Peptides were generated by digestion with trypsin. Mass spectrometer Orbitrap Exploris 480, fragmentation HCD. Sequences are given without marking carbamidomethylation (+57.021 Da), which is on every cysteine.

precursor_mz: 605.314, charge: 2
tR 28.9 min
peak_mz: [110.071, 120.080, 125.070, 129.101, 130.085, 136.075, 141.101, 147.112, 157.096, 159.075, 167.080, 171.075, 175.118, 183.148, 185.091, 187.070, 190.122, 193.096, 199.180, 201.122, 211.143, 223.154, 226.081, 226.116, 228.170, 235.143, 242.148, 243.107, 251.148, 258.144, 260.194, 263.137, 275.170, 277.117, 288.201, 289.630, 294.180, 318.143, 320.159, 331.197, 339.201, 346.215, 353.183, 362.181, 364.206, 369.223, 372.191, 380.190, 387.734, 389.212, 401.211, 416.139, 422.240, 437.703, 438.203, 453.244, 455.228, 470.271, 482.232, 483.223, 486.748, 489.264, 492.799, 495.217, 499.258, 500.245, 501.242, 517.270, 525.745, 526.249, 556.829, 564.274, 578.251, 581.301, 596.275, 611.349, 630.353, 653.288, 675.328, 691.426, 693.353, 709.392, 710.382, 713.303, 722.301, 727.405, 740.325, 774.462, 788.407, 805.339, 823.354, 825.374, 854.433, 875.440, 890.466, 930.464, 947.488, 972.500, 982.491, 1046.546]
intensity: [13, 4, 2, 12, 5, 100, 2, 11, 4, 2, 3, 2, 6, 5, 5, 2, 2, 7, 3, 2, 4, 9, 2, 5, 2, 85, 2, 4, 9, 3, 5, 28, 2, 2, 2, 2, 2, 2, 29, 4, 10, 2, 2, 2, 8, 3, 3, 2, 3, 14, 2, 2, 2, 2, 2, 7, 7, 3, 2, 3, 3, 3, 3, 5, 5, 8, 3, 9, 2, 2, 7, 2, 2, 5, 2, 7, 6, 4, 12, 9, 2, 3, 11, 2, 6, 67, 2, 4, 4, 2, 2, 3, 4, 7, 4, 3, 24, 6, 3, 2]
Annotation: 129.101 y1-H2O; 130.085 y1-NH3; 136.075 imm Y; 147.112 y1; 157.096 internal-VG; 183.148 internal-PL-CO; 211.143 internal-PL; 235.143 a2; 242.148 internal-LQ; 243.107 internal-QN; 258.144 y2-NH3; 263.137 b2; 275.170 y2; 318.143 internal-GYP; 320.159 b3; 339.201 internal-PLQ; 364.206 y6++; 389.212 y3; 453.244 internal-PLQN; 455.228 a4; 483.223 b4; 499.258 y4-H2O; 500.245 y4-NH3; 517.270 y4; 581.301 internal-PLQNQ; 630.353 y5; 693.353 b6; 710.382 y6-NH3; 727.405 y6; 890.466 y7; 930.464 y8-NH3; 947.488 y8
Candidate: YVGYPLQNQK
Certainty: confident
Modified residues: none
Molecular formula: C56H84N14O16
Calculated monoisotopic mass: 1208.6190 Da
Intensity explained: 66%
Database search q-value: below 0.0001
Measured neutral mass: 1208.613 Da
Order taken from the database: Y1-V2
Probably mixed in: ILQNEPLPER [z=2] - 175.118 y1; 401.211 y3; 611.349 y5; 854.433 y7; 982.491 y8